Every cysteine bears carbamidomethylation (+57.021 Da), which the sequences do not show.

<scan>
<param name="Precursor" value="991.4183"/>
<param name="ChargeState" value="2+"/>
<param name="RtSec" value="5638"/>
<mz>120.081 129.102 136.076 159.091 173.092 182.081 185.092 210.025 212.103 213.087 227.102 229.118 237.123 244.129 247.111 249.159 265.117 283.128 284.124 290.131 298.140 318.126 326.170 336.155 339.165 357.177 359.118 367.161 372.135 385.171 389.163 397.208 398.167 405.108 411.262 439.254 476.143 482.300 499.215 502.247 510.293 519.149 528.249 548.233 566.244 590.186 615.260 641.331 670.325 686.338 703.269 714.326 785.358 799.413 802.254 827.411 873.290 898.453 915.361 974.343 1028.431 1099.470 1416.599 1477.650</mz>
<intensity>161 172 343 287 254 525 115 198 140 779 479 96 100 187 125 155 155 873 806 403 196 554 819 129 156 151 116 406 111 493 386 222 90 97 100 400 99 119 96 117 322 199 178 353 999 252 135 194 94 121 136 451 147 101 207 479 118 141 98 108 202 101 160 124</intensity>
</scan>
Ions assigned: 136.08: immonium Y, 159.09: immonium W, 182.08: y1, 265.12: y2-H2O, 283.13: y2, 284.12: int(PDA), 290.13: a2, 298.14: int(APE), 318.13: b2, 326.17: int(PEV), 336.16: y3-H2O, 359.12: int(DEN), 385.17: int(PDAT), 389.16: b3, 397.21: int(APEV), 398.17: int(NPDA), 405.11: int(CDE), 439.25: int(PEVI), 476.14: int(ACDE), 510.29: int(PEVIA), 519.15: int(CDEN), 548.23: y5-H2O, 566.24: y5, 615.26: b5, 670.33: int(PEVIAC), 714.33: b6, 799.41: a7, 827.41: b7, 898.45: b8, 1416.60: b12
First choice: WMAPEVIACDENPDATY
Confidence in the match: 99%
Modifications: only the fixed ones
Molecular formula: C86H124N20O30S2
Monoisotopic mass: 1980.8234 Da
Precursor mass error: -0.7 ppm
Explained intensity: 63%
Backbone bonds with an ion: 9 of 16
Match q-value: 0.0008
Order not fixed by the main ion series: W1-M2, P4-E5, C9-N12, P13-A15

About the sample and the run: The sample material stems from Homo sapiens. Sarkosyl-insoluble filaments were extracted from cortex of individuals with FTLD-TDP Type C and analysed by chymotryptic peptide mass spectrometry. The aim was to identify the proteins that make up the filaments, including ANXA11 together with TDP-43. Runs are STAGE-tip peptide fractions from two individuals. Conditions of this sample: material: prefrontal cortex, sarkosyl-insoluble filament extract; clinical group: FTLD-TDP type C; extract: sarkosyl-insoluble, chymotrypsin digest; fraction: 2. Protease for the digest: chymotrypsin. The instrument in this experiment was Q Exactive Plus; ions were fragmented by HCD.